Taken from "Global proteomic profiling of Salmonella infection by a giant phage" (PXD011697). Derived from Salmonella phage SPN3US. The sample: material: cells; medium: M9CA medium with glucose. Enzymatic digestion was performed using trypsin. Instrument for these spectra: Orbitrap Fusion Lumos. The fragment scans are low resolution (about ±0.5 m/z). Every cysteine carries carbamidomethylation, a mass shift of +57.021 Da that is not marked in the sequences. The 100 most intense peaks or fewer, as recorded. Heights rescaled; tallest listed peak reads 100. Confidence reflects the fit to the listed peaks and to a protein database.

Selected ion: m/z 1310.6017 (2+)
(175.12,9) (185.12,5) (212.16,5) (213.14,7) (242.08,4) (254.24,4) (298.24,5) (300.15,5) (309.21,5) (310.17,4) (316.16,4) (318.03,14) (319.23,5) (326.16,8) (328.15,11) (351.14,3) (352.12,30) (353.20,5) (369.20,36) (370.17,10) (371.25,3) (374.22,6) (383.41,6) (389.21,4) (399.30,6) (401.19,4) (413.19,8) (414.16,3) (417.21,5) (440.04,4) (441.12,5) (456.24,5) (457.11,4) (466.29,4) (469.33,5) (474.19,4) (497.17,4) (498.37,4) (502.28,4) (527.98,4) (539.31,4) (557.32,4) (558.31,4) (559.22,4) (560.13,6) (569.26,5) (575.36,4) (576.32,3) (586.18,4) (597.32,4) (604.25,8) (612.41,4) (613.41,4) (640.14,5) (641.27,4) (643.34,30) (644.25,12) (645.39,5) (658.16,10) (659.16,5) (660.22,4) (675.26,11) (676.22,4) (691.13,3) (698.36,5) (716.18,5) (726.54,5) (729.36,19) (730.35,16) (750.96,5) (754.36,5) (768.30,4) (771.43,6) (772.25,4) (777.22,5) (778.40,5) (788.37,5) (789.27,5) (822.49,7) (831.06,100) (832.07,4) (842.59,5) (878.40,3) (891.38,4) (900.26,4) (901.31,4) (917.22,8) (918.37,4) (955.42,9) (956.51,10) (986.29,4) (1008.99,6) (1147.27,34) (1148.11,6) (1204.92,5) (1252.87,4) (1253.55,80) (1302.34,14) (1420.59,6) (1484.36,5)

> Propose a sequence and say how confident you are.
DPDIYAIGDCASCARPEGGFVPPR
Confidence in the match: very high

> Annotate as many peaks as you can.
175.12 -> y1, 185.12 -> a2, 213.14 -> b2, 254.24 -> y2-H2O, 300.15 -> a3, 328.15 -> b3, 352.12 -> y3-NH3, 353.20 -> y3-NH3 isotope, 369.20 -> y3, 370.17 -> y3 isotope, 413.19 -> a4, 441.12 -> b4, 586.18 -> b5-H2O, 597.32 -> y5-H2O, 604.25 -> b5, 675.26 -> b6, 676.22 -> b6 isotope, 729.36 -> y7, 788.37 -> b7, 831.06 -> y15^2+, 917.22 -> y17^2+, 955.42 -> y9, 1008.99 -> y19^2+, 1147.27 -> y21^2+, 1253.55 -> y23^2+, 1302.34 -> precursor-NH3^2+, 1420.59 -> b13-H2O

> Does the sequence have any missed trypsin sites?
Count: 0.

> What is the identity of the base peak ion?
The m/z 831.06 peak is y15^2+, meaning the last 15 residues (CASCARPEGGFVPPR), charge 2+.

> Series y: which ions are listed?
y1, y3, y7, y9, y15, y17, y19, y21 and y23.

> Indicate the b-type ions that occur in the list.
b2, b3, b4, b5, b6 and b7.